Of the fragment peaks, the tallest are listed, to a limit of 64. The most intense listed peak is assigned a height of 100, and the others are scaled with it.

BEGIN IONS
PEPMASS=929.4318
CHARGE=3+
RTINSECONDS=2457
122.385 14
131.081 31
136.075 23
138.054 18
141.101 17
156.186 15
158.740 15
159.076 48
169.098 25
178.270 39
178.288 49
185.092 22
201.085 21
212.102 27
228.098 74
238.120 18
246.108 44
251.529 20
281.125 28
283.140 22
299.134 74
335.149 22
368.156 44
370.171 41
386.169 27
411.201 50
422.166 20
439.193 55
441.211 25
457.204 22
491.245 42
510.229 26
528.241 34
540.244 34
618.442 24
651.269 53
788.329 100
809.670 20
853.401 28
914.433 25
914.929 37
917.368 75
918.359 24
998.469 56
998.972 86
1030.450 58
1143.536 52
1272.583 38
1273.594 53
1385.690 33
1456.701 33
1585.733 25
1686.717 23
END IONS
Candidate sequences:
1) SASASAAASSPAGGGAEALELLEHC(+57.02)GVC(+57.02)R (99%)
Mods: carbamidomethylation on C25 and carbamidomethylation on C28
Formula: C112H184N36O43S2
Calculated monoisotopic mass: 2785.2759 Da
Mass error: -0.9 ppm
Cleavages seen: 14 of 28
From protein: Transcription intermediary factor 1-beta (TRIM28, Q13263)
Measured neutral mass: 2785.274 Da
Peptide ends: one end was not made by the enzyme
Order taken from the database: S1-A2, A4-S10, P11-A12, G13-A16, A18-L19, G26-V27, C28-R29
Peaks accounted for:
131.081	a2
141.101	internal PA-CO
159.076	b2
169.098	internal PA
185.092	internal SP
201.085	internal AE
228.098	b3-H2O
246.108	b3
283.140	internal PAGG
299.134	b4-H2O
335.149	y2
386.169	b5-H2O
411.201	internal PAGGGA
457.204	b6-H2O
491.245	y4
528.241	b7-H2O
651.269	y5
788.329	y6
914.433	y17++
914.929	y17++ isotope
917.368	y7
998.469	y19++
998.972	y19++ isotope
1030.450	y8
1143.536	y9
1272.583	y10
1273.594	y10 isotope
1456.701	y12
1585.733	y13

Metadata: Organism of origin: Homo sapiens. The sample: material: conditioned medium; strain: leader subpopulation. enzyme=trypsin. Spectra were recorded on Thermo Orbitrap Fusion Lumos Tribrid using HCD fragmentation.